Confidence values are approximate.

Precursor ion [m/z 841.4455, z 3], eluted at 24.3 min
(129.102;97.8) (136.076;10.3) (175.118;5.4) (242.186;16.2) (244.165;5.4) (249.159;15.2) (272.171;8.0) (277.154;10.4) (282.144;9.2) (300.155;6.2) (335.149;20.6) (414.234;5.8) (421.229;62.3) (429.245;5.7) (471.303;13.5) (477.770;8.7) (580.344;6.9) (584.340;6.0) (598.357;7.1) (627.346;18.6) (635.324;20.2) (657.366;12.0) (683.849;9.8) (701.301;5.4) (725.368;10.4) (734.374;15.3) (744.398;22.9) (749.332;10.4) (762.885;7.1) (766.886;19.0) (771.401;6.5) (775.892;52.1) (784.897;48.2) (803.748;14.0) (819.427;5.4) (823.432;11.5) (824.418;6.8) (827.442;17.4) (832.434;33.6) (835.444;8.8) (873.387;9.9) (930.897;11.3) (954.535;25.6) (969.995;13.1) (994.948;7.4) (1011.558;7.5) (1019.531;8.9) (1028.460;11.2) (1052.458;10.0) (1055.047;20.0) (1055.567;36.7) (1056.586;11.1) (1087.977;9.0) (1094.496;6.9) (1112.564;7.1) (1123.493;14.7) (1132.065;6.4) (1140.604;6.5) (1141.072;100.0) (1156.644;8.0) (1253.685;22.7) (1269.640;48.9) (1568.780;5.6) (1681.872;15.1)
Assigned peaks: 175.12 y1 +R | 272.17 y2 +P | 471.30 y4 +AK | 657.37 y6 +GE | 744.40 y7 +S | 421.23 y8 2+ +P | 954.54 y9 +L | 477.77 y9 2+ | 1253.69 y12 +PTT | 627.35 y12 2+ | 970.00 y18 2+ | 1019.53 y19 2+ +V | 1055.05 y20 2+ +A | 1112.56 y21 2+ +D | 1141.07 y22 2+ +G | 803.75 y23 3+ +K | 242.19 b2 +IK | 414.23 b4 +GD | 584.34 b6 +AV | 1011.56 b10 | 1140.60 b11 +E | 1269.64 b12 +E | 635.32 b12 2+ | 683.85 b13 2+ +P | 734.37 b14 2+ +T | 1568.78 b15 +T | 784.90 b15 2+ | 1681.87 b16 +L | 824.42 y8-NH3 | 1132.07 y22-H2O 2+ | 725.37 b14-H2O 2+ | 775.89 b15-H2O 2+ | 832.43 b16-H2O 2+ | 835.44 p-H2O 3+ | 282.14 internal-PTT-H2O | 300.16 internal-PTT
Rank 1: IKGDAVGRVDEEPTTLPSGEAKPR (prob. 0.99)
Modified residues: none
Precursor error: +0.4 ppm
Matched intensity: 64%
Bond coverage: 18 of 23
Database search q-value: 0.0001

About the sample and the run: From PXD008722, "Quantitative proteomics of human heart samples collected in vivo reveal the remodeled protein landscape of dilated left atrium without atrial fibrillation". Derived from Homo sapiens. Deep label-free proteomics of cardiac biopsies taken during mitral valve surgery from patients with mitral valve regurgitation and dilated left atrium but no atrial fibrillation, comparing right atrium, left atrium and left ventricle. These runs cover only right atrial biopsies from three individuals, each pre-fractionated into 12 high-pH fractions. The sample: material: right atrium biopsy; clinical group: mitral valve regurgitation; fraction: 9. For digestion, trypsin was used. Instrument: Q Exactive; fragmentation: HCD.